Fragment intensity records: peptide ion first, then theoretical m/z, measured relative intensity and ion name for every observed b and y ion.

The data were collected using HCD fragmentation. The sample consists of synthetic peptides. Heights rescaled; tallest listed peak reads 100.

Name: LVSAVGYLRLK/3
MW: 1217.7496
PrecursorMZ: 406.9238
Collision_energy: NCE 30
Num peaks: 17
147.113 3 y1
213.160 13 b2
260.197 2 y2
300.192 1 b3
346.726 4 y5++
375.237 10 y6++
416.298 5 y3
424.771 28 y7++
460.290 8 y8++
503.806 26 y9++
529.382 16 y4
553.340 5 y10++
692.445 16 y5
749.467 100 y6
848.535 29 y7
919.572 5 y8
1006.604 4 y9

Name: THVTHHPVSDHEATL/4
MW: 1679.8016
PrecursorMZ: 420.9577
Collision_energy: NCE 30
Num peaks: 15
132.102 51 y1
239.114 68 b2
338.182 29 b3
357.178 31 b6++
416.867 55 b11+++
439.230 6 b4
455.238 5 b8++
459.881 100 b12+++
483.560 39 b13+++
556.268 55 b10++
576.289 29 b5
624.797 44 b11++
689.318 9 b12++
713.348 20 b6
1111.528 11 b10

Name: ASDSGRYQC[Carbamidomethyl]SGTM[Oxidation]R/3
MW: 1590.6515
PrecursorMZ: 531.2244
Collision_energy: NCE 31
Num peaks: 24
159.076 24 b2
175.119 3 y1
274.103 4 b3
284.131 1 y5++
322.154 1 y2
361.135 2 b4
364.147 2 y6++
423.202 2 y3
428.176 1 y7++
433.194 2 b8++
480.223 11 y4
513.209 1 b9++
567.255 14 y5
574.258 1 b6
587.758 1 y9++
616.269 27 y10++
659.785 60 y11++
709.277 6 b13++
717.298 100 y12++
727.286 9 y6
760.814 43 y13++
855.345 2 y7
865.380 5 b8
1018.408 1 y8

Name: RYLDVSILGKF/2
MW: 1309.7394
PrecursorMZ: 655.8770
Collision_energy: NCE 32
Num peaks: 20
166.086 6 y1
294.181 28 y2
320.172 1 b2
351.203 28 y3
367.695 3 b6++
424.237 1 b7++
433.256 2 b3
464.287 12 y4
548.283 33 b4
573.338 1 b10++
577.371 1 y5
647.351 21 b5
664.403 3 y6
734.383 46 b6
763.471 4 y7
847.467 90 b7
960.551 100 b8
1017.573 86 b9
1145.668 5 b10
1154.646 1 y10

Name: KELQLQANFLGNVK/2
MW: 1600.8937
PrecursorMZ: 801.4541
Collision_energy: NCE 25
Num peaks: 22
147.113 74 y1
246.181 63 y2
258.145 22 b2
371.229 27 b3
417.246 68 y4
530.330 34 y5
593.335 24 b10++
612.372 45 b5
728.401 50 b13++
740.430 46 b6
791.441 70 y7
811.467 26 b7
862.478 98 y8
990.537 89 y9
1072.579 32 b9
1103.621 100 y10
1185.663 47 b10
1231.679 51 y11
1344.763 58 y12
1356.727 31 b12
1455.795 25 b13
1473.806 35 y13

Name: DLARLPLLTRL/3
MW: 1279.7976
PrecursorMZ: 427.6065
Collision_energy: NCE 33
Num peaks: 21
132.102 3 y1
228.632 4 b4++
229.118 8 b2
251.671 1 y4++
285.174 4 b5++
288.203 2 y2
300.155 1 b3
333.700 6 b6++
356.739 4 y6++
389.251 36 y3
456.257 21 b4
491.332 6 y8++
502.335 57 y4
526.851 100 y9++
569.341 34 b5
583.393 3 y10++
615.419 15 y5
666.393 1 b6
712.472 13 y6
779.477 7 b7
825.556 4 y7

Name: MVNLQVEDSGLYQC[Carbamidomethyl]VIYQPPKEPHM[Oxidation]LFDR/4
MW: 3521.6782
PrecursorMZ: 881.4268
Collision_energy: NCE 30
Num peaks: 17
175.119 32 y1
231.116 14 b2
345.159 40 b3
458.243 14 b4
466.226 9 y7++
586.302 14 b5
685.370 17 b6
691.848 100 y11++
817.405 13 y19+++
837.409 26 y13++
893.951 15 y14++
931.445 16 y7
1016.472 15 b9
1023.500 14 y16++
1087.530 27 y17++
1169.061 21 y18++
1382.688 20 y11

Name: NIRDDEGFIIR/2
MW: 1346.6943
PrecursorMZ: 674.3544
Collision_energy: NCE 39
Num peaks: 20
175.119 100 y1
228.134 11 b2
288.203 11 y2
384.235 7 b3
400.680 2 b7++
401.287 10 y3
499.262 10 b4
548.355 4 y4
560.791 6 y9++
605.377 40 y5
614.289 40 b5
617.333 6 y10++
734.420 55 y6
743.332 14 b6
800.353 42 b7
849.446 27 y7
947.422 69 b8
964.473 48 y8
1060.506 36 b9
1173.590 6 b10